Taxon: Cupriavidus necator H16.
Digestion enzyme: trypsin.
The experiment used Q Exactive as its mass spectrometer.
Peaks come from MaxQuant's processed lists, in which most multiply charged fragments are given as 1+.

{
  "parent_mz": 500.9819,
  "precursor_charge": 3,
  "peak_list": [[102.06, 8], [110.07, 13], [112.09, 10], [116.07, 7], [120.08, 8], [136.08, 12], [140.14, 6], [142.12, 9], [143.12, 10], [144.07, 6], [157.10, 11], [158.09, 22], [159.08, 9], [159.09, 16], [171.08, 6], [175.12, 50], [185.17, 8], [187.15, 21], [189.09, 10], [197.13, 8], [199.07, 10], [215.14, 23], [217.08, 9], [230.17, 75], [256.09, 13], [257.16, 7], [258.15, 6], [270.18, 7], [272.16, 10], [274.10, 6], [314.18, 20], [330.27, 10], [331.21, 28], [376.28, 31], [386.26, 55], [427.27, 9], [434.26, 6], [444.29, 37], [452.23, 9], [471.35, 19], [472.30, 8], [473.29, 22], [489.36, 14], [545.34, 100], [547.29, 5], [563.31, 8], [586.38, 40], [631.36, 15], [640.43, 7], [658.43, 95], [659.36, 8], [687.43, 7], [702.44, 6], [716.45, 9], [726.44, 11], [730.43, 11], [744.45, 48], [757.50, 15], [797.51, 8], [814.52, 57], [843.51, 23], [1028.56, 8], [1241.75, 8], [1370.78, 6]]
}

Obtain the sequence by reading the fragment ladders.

Precursor: m/z 500.9819; charge: 3+; neutral mass: 1499.924 Da.

Stepping through the y ions from the C-terminus, beginning from water plus a proton (19.018):
y1 175.12: +156.10 = R
y ion 331.21: +156.09 = possibly R, or G + V (order not shown)
y ion 444.29: +113.08 = L/I
y ion 545.34: +101.05 = T
y ion 658.43: +113.09 = L/I
y ion 757.50: +99.07 = V
y ion 814.52: +57.02 = G
Remaining mass between the last y ion and MH+: 686.41 = an open gap

b series, N-terminal residue first, counted from a proton (1.007):
b2 471.35: +470.34 = possibly K(+229.16) + L/I (order not shown)
b3 586.38: +115.03 = D
b4 687.43: +101.05 = T
b5 744.45: +57.02 = G
b6 843.51: +99.06 = V

Partial sequence: {470.34}DTGVLTL{156.09}R. L is written for L/I.

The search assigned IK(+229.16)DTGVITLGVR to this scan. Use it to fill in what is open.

470.34 Da is IK(+229.16), whose residues add up to 470.342.
156.09 Da is GV, whose residues add up to 156.090.
Total: 1499.924 Da calculated, 1499.924 Da from the precursor.

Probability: 99%
Fragment assignments:
112.09: imm(R-NH3)
157.10: internal-GV
158.09: y1-NH3
159.08: internal-TG
175.12: y1
187.15: internal-IT-CO
189.09: internal-DT-CO
197.13: internal-IT-H2O
199.07: internal-DT-H2O
215.14: internal-IT
217.08: internal-DT
230.17: intact tag
256.09: internal-DTG-H2O
257.16: y2-NH3
258.15: internal-TGV
272.16: internal-TLG
274.10: internal-DTG
314.18: y3-NH3
331.21: y3
427.27: y4-NH3
444.29: y4
471.35: b2
473.29: internal-K(+229.16)D
545.34: y5
586.38: b3
631.36: internal-K(+229.16)DTG
658.43: y6
687.43: b4
716.45: a5
726.44: b5-H2O
744.45: b5
757.50: y7
814.52: y8
843.51: b6